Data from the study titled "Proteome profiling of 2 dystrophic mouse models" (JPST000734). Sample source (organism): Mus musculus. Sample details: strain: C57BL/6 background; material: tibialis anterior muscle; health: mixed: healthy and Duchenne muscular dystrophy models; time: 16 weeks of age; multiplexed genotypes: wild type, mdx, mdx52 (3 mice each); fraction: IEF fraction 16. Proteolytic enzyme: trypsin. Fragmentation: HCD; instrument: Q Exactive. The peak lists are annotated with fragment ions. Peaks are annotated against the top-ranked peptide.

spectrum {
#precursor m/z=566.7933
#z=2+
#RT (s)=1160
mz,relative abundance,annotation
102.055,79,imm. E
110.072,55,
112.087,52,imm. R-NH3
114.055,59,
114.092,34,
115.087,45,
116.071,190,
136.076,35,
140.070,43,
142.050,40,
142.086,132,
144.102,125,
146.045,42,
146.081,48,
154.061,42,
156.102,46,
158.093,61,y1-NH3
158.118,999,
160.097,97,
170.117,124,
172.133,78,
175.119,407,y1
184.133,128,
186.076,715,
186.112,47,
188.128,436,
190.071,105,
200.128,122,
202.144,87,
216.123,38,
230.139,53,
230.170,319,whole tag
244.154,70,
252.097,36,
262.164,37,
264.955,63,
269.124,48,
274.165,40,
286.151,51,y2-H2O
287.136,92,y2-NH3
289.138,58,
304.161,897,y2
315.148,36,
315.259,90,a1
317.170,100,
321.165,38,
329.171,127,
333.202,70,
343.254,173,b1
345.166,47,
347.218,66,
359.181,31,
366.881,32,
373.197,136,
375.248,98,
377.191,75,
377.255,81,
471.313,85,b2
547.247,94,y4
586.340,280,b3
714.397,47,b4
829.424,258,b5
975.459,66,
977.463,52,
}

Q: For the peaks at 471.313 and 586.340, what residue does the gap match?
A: A gap of 115.027 fits aspartate (D), residue mass 115.027.

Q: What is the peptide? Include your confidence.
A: {"[TMT6plex]-LQDQDER": "confident"}